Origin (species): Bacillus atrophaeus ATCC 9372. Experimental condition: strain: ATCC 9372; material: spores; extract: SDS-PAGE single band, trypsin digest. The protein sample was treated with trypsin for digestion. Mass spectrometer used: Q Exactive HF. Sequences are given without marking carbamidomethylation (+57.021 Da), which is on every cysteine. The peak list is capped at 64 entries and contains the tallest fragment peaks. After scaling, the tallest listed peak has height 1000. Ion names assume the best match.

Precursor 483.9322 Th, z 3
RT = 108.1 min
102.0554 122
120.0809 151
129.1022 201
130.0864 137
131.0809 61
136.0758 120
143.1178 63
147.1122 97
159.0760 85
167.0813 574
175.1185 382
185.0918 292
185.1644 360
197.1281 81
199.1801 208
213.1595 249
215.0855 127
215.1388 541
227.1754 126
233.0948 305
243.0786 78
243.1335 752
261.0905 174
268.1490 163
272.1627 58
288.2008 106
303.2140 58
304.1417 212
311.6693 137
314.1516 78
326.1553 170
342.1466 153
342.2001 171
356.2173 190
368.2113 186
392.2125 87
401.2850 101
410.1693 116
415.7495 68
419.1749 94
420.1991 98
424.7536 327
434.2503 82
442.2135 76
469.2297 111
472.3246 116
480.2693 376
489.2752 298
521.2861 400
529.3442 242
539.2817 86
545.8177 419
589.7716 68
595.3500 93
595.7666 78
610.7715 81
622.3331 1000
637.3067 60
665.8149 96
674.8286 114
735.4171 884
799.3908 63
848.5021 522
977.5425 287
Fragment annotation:
102.0554: a1
175.1185: y1
185.1644: int(VL-CO)
197.1281: int(LT-H2O)
199.1801: int(IL-CO)
213.1595: int(VL)
215.1388: int(LT)
227.1754: int(IL)
233.0948: a2
243.0786: b2-H2O
243.1335: int(LE)
261.0905: b2
303.2140: y2
311.6693: y5^2
342.1466: b3-H2O
342.2001: int(VLE)
356.2173: int(LEI)
368.2113: y6^2
415.7495: y7-H2O^2
424.7536: y7^2
434.2503: y3
480.2693: y8-H2O^2
489.2752: y8^2
521.2861: y4
545.8177: y9^2
595.3500: y10^2
622.3331: y5
735.4171: y6
848.5021: y7
977.5425: y8
Interpretation: EMVLEILTSMKR
How sure: almost certain, 99%
Competing matches: n/a
Elemental formula: C62H112N16O19S2 | Monoisotopic mass: 1448.7731 Da | Precursor mass error: +1.1 ppm | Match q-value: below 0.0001 | Order not shown by the fragments: E1-M2